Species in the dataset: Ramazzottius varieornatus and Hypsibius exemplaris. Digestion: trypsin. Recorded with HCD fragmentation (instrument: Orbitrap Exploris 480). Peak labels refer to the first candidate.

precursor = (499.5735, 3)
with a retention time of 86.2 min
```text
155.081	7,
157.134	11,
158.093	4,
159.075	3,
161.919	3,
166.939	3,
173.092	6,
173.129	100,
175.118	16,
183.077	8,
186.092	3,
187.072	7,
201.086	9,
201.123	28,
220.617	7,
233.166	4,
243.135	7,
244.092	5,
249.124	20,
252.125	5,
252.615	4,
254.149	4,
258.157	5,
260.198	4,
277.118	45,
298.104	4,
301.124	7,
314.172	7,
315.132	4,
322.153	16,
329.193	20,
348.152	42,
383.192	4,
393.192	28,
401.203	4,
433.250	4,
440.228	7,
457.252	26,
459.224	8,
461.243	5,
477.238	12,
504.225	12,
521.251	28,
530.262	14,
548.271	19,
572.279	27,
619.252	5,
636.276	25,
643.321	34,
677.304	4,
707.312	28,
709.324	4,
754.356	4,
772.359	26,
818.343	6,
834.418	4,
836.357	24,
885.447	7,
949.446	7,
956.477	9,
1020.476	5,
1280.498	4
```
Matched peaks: y1 at 175.118; y2 at 322.153; y3 at 393.192; y4 at 521.251; y5 at 636.276; y6 at 707.312; y7 at 836.357; y8 at 949.446; y9 at 1020.476; b2 at 201.123; b4 at 477.238; b5 at 548.271; y1-17 at 158.093; y2-64 at 258.157; y3-64 at 329.193; y4-64 at 457.252; y4-17 at 504.225; y4-17^2 at 252.615; y5-64 at 572.279; y5-17 at 619.252; y7-64 at 772.359; y7-18 at 818.343; y8-64 at 885.447; y9-64 at 956.477; b4-18 at 459.224; b5-18 at 530.262; a2 at 173.129; int(AD-28) at 159.075; int(EA-28) at 173.092; int(EA-18) at 183.077; int(AD) at 187.072; int(EA) at 201.086; int(IE) at 243.135; int(DQ) at 244.092; int(FE-28) at 249.124; int(FE) at 277.118; int(EAI) at 314.172; int(ADQ) at 315.132; int(FEA) at 348.152
Leading candidate: SLFEAIEADQAM[+15.9949]R (high, 99%)
Formula: C63H101N17O23S; Monoisotopic mass: 1495.6977 Da; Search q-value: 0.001; Protein match: 4-hydroxyphenylpyruvate dioxygenase (RvY_09880-1, A0A1D1VAW0); Residues: 367-379; Observed mass: 1495.699 Da